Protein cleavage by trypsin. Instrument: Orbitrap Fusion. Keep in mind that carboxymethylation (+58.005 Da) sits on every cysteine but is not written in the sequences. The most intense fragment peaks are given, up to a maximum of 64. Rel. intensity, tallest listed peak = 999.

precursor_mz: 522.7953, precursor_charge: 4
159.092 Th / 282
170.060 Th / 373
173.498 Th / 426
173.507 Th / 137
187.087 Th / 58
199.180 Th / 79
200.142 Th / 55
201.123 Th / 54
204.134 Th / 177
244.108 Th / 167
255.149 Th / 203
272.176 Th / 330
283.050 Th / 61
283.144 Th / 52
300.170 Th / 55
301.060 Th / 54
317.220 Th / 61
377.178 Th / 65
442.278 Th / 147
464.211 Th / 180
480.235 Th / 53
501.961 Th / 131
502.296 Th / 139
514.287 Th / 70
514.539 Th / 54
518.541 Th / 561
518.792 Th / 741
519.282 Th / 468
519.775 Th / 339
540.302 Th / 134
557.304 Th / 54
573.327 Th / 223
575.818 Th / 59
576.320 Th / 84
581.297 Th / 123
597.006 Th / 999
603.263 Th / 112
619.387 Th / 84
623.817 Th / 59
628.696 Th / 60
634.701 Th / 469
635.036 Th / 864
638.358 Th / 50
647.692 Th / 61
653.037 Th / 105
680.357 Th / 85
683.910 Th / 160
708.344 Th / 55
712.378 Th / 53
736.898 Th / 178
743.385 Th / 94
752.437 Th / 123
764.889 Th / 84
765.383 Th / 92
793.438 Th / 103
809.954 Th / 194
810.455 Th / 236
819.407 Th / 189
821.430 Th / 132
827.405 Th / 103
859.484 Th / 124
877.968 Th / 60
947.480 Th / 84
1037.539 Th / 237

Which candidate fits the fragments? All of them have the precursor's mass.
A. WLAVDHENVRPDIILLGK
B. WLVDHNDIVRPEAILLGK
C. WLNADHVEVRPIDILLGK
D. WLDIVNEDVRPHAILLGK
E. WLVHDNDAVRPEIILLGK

Option A: WLAVDHENVRPDIILLGK.

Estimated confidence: 0.99
Ion assignments: {"597.006": "y16+++", "635.036": "y17+++ 13C", "518.792": "prec-NH3++++ 13C", "518.541": "prec-NH3++++", "634.701": "y17+++", "272.176": "a2", "159.092": "imm(W)", "810.455": "y14++ 13C", "573.327": "y15+++", "809.954": "y14++", "204.134": "y2", "683.910": "y12++", "502.296": "y13+++ 13C", "540.302": "y14+++", "821.430": "b14-NH3++", "501.961": "y13+++", "859.484": "y15++", "752.437": "y13++", "764.889": "b13-NH3++", "619.387": "y11++", "317.220": "y3", "877.968": "b15-NH3++", "300.170": "b2", "708.344": "b12-NH3++"}